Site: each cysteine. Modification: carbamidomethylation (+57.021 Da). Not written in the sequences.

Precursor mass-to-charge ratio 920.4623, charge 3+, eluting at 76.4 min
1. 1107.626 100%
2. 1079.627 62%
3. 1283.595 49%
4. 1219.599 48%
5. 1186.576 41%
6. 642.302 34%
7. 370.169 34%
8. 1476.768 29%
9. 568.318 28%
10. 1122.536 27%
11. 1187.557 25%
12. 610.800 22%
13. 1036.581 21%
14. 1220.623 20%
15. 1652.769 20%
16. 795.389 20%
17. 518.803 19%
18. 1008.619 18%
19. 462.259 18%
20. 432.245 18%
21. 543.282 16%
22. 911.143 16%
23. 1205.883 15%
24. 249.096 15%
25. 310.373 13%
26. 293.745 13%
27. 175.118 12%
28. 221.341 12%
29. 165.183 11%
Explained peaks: y4 = 432.245 | y7 = 795.389 | y11 = 1283.595 | y11^2 = 642.302 | y15 = 1652.769 | b5 = 568.318 | b8^2 = 462.259 | b9 = 1036.581 | b9^2 = 518.803 | b10 = 1107.626 | b14 = 1476.768 | y11-CH4SO = 1219.599 | a10 = 1079.627 | int PGTN = 370.169
Interpretation: RKPADLQNLAPGTNPPFM(ox)TFDGEVK (0.90)
PTMs: oxidation on M18 | Elemental formula: C122H191N33O38S | Calculated monoisotopic mass: 2758.3749 Da | Intensity explained: 64% | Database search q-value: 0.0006 | Residues the ladder does not order: R1-D5, L6-N8, P11-N14, P15-M18, T19-D21, G22-K25

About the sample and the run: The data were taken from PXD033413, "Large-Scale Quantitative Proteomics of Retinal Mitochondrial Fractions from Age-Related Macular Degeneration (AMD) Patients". Origin (species): Homo sapiens. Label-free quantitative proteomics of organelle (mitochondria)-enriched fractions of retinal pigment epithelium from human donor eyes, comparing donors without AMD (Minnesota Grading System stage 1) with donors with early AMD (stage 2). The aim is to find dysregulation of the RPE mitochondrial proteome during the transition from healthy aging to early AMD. Sample details: material: retinal pigment epithelium, organelle-enriched fraction; clinical group: early AMD (Minnesota Grading System stage 2). Peptides were generated by digestion with trypsin. Data were collected on Orbitrap Fusion Lumos.